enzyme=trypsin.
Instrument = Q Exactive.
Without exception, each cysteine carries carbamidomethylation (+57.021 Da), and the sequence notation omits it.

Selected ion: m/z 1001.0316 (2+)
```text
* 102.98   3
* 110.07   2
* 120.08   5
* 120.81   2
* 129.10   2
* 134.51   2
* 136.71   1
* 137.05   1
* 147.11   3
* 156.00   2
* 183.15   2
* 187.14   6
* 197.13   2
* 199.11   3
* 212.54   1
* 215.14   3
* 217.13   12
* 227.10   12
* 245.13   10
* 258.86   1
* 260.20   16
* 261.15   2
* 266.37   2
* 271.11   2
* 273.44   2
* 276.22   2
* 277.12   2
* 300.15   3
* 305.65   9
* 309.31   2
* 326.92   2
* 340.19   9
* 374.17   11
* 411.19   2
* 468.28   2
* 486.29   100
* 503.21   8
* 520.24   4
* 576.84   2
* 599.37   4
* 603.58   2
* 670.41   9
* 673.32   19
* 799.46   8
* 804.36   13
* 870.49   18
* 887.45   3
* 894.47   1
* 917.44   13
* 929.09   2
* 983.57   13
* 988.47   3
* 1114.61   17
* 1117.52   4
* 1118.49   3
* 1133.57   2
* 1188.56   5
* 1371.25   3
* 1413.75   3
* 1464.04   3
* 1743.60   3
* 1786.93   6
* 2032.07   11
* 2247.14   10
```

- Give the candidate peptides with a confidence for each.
  ITPFEEK[+42.0106]MIAEAIPELK
Confidence: confident

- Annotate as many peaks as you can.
  486.29: y4, 673.32: PFEEK[+42.0106] internal, 870.49: y8, 1114.61: y10, 260.20: y2, 804.36: PFEEK[+42.0106]M internal, 983.57: y9, 227.10: PE internal, 217.13: PF-CO internal, 374.17: PFE internal, 245.13: PF internal, 340.19: IPE internal, 670.41: y6, 503.21: PFEE internal, 799.46: y7, 1786.93: y15, 187.14: a2, 120.08: Imm-F, 599.37: y5, 147.11: y1, 300.15: EK[+42.0106] internal, 1413.75: y12, 887.45: b7, 215.14: b2, 199.11: TP internal, 277.12: FE internal, 468.28: y4-H2O, 129.10: y1-H2O, 197.13: b2-H2O